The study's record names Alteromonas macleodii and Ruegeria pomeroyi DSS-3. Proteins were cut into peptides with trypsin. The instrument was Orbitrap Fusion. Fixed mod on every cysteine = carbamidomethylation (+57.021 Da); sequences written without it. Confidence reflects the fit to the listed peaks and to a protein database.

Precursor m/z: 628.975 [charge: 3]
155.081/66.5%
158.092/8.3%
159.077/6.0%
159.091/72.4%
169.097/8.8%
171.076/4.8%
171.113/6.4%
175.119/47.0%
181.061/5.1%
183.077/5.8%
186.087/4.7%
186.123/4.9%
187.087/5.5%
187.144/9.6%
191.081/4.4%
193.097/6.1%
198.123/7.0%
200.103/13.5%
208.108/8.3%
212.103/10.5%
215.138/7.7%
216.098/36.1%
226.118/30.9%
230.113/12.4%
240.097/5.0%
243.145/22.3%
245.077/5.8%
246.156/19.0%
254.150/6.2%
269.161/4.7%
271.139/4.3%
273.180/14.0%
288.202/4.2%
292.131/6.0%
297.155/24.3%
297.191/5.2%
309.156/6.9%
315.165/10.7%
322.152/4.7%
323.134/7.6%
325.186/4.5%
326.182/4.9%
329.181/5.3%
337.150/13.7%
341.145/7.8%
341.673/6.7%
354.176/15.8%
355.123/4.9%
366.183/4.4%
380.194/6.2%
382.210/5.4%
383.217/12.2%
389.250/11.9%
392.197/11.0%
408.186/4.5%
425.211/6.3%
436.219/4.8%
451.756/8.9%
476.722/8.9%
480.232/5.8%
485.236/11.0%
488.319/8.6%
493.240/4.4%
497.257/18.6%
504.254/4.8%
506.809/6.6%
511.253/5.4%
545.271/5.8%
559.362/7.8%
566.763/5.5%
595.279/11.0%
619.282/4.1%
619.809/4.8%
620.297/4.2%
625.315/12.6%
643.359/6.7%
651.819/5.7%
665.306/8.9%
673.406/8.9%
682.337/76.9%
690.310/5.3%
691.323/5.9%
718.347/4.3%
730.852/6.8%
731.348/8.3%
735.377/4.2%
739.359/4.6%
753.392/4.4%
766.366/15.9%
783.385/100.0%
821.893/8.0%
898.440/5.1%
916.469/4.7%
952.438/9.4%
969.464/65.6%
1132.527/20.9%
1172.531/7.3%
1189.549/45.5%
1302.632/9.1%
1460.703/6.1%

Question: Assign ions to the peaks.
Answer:
y1	175.119
y2	246.156
y3	383.217
y4	497.257
y5	625.315
y6	682.337
y6++	341.673
y7	783.385
y7++	392.197
y8	969.464
y8++	485.236
y9	1132.527
y9++	566.763
y10	1189.549
y10++	595.279
y11	1302.632
y11++	651.819
y13	1460.703
y13++	730.852
y14++	766.366
b2	155.081
b3	226.118
b4	354.176
b5	425.211
b9	753.392
y1-NH3	158.092
y4-NH3	480.232
y6-NH3	665.306
y8-NH3	952.438
y8-NH3++	476.722
y10-NH3	1172.531
y15-NH3++	821.893
b3-H2O	208.108
b4-NH3	337.150
b5-NH3	408.186
b9-H2O	735.377
b10-H2O	898.440
a3	198.123
a4	326.182
int GT	159.077
int PA	169.097
int LG	171.113
int GQ	186.087
int TL-CO	187.144
int AQ	200.103
int AGT-H2O	212.103
int TL	215.138
int AGT	230.113
int AQA	271.139
int PAQ	297.155
int GTLG	329.181
imm. W	159.091
y13++ iso1	731.348

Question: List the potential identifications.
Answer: GPAQAGTLGYWTGQNHAR - almost certain

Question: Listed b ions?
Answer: b2, b3, b4, b5 and b9.